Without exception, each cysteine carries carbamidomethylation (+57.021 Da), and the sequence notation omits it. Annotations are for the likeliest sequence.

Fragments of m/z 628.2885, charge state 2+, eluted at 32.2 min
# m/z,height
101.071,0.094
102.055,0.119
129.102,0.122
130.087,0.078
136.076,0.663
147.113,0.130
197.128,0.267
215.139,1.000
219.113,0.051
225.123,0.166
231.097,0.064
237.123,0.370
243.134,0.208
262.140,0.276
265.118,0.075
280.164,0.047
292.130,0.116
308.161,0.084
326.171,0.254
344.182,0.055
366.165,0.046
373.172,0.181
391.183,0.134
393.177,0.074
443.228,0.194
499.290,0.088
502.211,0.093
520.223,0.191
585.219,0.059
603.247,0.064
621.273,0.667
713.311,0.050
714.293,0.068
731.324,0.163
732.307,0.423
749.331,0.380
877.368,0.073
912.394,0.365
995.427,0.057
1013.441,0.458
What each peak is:
mz,ion
101.071,immonium Q
102.055,a1
129.102,y1-H2O
130.087,y1-NH3
136.076,immonium Y
147.113,y1
215.139,a2
225.123,b2-H2O
231.097,internal TE
237.123,internal TY-CO
243.134,b2
262.140,y2
265.118,internal TY
292.130,internal YQ
326.171,b3-H2O
344.182,b3
366.165,y6-H2O²⁺
373.172,y3-H2O
391.183,y3
393.177,internal TYQ
502.211,y4-H2O
520.223,y4
621.273,y5
731.324,y6-H2O
732.307,y6-NH3
749.331,y6
912.394,y7
995.427,y8-H2O
1013.441,y8
First choice: ELTYQTEEDK
Estimated confidence: very strong, 99%
PTMs: none | Elemental formula: C53H82N12O23 | Explained intensity: 87% | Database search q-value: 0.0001 | Organism: Mus musculus | Measured neutral mass: 1254.562 Da | Order not fixed by the main ion series: E1-L2

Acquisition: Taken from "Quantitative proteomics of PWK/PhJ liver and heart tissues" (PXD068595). The biological material was derived from Mus musculus. The sample: strain: PWK/PhJ; material: heart. The peptides result from digestion with trypsin. MS2 spectra: HCD, acquired on Orbitrap Exploris 480.